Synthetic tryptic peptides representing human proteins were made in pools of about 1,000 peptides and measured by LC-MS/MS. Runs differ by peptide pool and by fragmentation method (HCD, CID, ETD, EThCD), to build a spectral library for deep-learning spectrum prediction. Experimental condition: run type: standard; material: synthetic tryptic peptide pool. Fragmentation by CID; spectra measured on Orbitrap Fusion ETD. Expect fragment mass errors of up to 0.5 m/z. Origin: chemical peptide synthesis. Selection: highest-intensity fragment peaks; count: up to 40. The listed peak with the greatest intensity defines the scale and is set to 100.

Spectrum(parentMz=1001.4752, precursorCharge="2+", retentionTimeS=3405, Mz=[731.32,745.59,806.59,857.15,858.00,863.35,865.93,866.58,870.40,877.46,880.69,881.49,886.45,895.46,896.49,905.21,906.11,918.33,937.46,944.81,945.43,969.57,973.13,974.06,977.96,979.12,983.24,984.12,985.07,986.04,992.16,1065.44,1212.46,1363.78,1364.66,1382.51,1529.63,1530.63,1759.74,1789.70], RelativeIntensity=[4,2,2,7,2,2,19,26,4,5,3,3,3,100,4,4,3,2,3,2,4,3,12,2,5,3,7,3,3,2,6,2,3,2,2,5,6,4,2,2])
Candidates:
* IVPYFGIM[+15.9949]FSTFEFC[+57.0215]K	0.90
Mods: oxidation on M8 and carbamidomethylation on C15; Formula: C97H136N18O24S2; Mass error: -2.9 ppm; Share of listed intensity explained: 46%; Bonds covered: 7 of 15; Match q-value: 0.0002; Residues whose order the peaks leave open: P3-Y4, G6-I7, S10-K16
Fragment assignments: 895.46: y14^2+; 1529.63: y12; 1382.51: y11; 1212.46: y9; 937.46: b8; 918.33: y7; 944.81: y15^2+; 1789.70: y14; 1364.66: y11-18; 1065.44: y8